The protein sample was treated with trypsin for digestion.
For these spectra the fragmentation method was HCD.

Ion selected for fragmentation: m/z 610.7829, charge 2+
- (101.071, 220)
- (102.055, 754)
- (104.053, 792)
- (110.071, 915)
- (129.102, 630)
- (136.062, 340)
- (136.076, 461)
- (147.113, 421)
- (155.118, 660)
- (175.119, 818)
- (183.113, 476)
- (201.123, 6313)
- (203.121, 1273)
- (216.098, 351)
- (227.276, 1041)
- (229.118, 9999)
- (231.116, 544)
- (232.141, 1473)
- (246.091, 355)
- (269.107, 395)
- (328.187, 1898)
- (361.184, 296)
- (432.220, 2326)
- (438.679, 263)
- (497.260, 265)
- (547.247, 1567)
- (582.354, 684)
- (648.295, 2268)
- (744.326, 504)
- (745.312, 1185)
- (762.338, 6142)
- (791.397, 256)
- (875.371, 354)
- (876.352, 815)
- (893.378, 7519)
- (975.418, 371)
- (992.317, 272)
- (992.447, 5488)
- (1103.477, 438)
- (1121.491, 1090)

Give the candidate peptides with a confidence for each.
VEVMNTDAEGR (99%)

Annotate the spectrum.
- b2, 229.118
- y8, 893.378
- a2, 201.123
- y7, 762.338
- y9, 992.447
- y4, 432.220
- y6, 648.295
- b3, 328.187
- y5, 547.247
- y2, 232.141
- VM-CO internal, 203.121
- y7-NH3, 745.312
- y10, 1121.491
- y1, 175.119
- y8-NH3, 876.352
- M immonium, 104.053
- E immonium, 102.055
- VM internal, 231.116
- y7-H2O, 744.326
- y10-H2O, 1103.477
- y9-NH3, 975.418
- MN internal, 246.091
- y8-H2O, 875.371
- NT internal, 216.098
- y3, 361.184
- y8-NH3++, 438.679

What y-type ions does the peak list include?
y1, y2, y3, y4, y5, y6, y7, y8, y9 and y10.

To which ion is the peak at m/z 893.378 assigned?
The peak at m/z 893.378 is the ion y8, which here means the last 8 residues (MNTDAEGR), charge 1+.

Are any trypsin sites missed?
None were missed.

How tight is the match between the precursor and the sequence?
Referenced to the computed m/z of 610.7824, the error is +0.8 ppm.